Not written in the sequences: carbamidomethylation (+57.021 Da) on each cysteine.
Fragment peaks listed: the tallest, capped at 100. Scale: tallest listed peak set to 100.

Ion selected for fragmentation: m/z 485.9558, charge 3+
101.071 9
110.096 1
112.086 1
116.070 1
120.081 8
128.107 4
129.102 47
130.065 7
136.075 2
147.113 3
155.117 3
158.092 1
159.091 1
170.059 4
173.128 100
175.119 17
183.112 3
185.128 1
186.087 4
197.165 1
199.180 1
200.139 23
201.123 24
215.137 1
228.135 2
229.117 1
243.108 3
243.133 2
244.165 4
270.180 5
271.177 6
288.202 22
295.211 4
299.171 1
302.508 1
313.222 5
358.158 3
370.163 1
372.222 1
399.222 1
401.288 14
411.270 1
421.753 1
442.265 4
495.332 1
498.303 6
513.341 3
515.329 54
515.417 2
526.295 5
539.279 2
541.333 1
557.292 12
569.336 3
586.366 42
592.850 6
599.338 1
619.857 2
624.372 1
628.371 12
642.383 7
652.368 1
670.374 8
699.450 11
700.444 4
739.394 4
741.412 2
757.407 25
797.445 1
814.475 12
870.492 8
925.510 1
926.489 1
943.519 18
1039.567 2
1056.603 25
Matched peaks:
- 175.12: y1
- 288.20: y2
- 401.29: y3
- 515.33: y4
- 586.37: y5
- 699.45: y6
- 814.48: y7
- 943.52: y8
- 1056.60: y9
- 592.85: y10++
- 628.37: y11++
- 201.12: b2
- 513.34: b5
- 642.38: b6
- 757.41: b7
- 870.49: b8
- 158.09: y1-NH3
- 271.18: y2-NH3
- 498.30: y4-NH3
- 569.34: y5-NH3
- 797.45: y7-NH3
- 925.51: y8-H2O
- 926.49: y8-NH3
- 1039.57: y9-NH3
- 619.86: y11-NH3++
- 183.11: b2-H2O
- 495.33: b5-H2O
- 624.37: b6-H2O
- 739.39: b7-H2O
- 173.13: a2
- 244.17: a3
- 185.13: int LA
- 186.09: int AN
- 200.14: int AK
- 215.14: int LE-CO
- 228.14: int NI
- 229.12: int DL
- 243.13: int LE
- 299.17: int LAN
- 313.22: int AKL
- 358.16: int LED
- 442.27: int AKLE
- 112.09: imm(R-NH3)
Leading candidate: TVAKLEDLANILR
Chance of being right: 99%
Monoisotopic mass: 1454.8457 Da
Mass error: -0.1 ppm
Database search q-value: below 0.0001
Species: Nasonia vitripennis
Measured neutral mass: 1454.846 Da

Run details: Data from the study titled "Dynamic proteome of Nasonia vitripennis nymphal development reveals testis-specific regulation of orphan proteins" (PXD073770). Species: Nasonia vitripennis. The protease here was trypsin. MS used: Q Exactive HF.